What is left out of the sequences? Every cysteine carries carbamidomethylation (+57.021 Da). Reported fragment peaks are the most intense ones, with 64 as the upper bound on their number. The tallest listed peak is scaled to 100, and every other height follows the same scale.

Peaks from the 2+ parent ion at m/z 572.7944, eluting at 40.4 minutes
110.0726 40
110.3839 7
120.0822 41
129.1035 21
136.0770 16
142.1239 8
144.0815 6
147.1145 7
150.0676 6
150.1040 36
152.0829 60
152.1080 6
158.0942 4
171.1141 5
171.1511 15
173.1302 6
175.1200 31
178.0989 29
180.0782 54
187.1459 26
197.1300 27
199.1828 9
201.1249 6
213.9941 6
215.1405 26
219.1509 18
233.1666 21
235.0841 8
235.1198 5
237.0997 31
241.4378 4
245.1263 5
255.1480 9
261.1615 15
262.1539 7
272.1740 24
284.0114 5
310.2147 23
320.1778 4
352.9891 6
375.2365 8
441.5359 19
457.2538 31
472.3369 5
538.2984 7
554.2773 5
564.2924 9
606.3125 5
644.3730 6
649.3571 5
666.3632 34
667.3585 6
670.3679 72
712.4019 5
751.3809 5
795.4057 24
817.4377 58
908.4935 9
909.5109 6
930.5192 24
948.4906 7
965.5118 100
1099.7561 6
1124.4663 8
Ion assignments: 110.07 imm(H), 136.08 imm(Y), 152.08 a1, 158.09 y1-NH3, 175.12 y1, 180.08 b1, 237.10 b2, 245.13 y2-NH3, 262.15 y2, 375.24 y3, 538.30 y4, 666.36 y5, 795.41 y6, 908.49 y7, 948.49 y8-NH3, 965.51 y8
Best candidate: [Acetyl]-HGLEQYLSR
Confidence: 99%
Modifications: acetylation on the N-terminus; Calculated monoisotopic mass: 1143.5673 Da; Mass error: +6.1 ppm; Matched intensity: 38%; Backbone bonds with an ion: 8 of 8; Protein's organism: Homo sapiens; Observed mass: 1143.574 Da

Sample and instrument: Organism: Homo sapiens. Digestion: trypsin. The fragments were produced by HCD.